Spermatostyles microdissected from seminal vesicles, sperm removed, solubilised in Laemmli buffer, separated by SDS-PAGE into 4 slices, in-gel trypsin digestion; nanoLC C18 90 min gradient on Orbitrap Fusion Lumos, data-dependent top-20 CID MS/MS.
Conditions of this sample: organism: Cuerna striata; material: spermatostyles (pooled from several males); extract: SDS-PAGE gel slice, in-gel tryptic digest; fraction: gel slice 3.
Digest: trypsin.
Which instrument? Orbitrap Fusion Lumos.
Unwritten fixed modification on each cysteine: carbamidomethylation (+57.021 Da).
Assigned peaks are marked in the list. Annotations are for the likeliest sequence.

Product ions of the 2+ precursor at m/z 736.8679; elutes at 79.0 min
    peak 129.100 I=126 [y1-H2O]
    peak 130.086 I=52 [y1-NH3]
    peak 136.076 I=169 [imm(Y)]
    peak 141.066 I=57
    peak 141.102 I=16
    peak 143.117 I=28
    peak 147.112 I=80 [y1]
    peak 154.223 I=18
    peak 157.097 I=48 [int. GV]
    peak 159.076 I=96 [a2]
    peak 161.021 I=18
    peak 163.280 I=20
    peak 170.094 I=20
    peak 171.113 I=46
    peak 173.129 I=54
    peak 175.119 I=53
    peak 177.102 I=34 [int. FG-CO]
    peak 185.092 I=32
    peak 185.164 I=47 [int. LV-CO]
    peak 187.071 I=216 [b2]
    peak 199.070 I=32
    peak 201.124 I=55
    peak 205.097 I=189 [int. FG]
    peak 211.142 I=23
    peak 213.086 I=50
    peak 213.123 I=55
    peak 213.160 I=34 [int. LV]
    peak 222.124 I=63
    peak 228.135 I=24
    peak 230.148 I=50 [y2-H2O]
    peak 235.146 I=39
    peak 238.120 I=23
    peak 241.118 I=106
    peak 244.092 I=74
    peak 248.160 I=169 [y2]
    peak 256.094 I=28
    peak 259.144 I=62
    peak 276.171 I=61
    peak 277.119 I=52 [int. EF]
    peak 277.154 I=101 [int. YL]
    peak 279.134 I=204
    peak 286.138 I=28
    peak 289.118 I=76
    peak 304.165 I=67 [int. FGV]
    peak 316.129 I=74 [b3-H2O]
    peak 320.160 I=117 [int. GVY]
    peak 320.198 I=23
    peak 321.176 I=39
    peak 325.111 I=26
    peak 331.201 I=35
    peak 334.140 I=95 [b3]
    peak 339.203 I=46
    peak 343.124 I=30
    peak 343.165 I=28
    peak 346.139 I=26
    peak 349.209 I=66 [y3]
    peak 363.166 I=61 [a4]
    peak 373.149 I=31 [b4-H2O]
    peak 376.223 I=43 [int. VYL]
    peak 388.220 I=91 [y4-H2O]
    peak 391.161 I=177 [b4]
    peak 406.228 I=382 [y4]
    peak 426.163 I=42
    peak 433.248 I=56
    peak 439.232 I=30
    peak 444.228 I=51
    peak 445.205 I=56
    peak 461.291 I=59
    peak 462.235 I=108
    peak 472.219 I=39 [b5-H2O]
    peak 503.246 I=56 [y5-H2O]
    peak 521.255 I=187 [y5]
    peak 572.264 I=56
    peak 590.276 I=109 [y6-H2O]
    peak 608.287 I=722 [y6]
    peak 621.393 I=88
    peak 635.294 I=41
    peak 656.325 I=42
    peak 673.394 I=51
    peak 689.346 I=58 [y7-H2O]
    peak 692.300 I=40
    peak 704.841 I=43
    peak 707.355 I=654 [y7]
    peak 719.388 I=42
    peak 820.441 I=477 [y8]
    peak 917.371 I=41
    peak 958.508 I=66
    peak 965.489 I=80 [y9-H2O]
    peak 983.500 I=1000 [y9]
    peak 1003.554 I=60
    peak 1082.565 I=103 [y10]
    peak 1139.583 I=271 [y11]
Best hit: GEFGVYLVSDGTTK (confidence 0.99)
Modifications: none; Chemical formula: C66H101N15O23; Mass error: +1.2 ppm; Intensity explained: 71%; Protein: Complex I-49kD (g.26513, A0A1B6EN86); Precursor neutral mass: 1471.721 Da; Order not shown by the fragments: G1-E2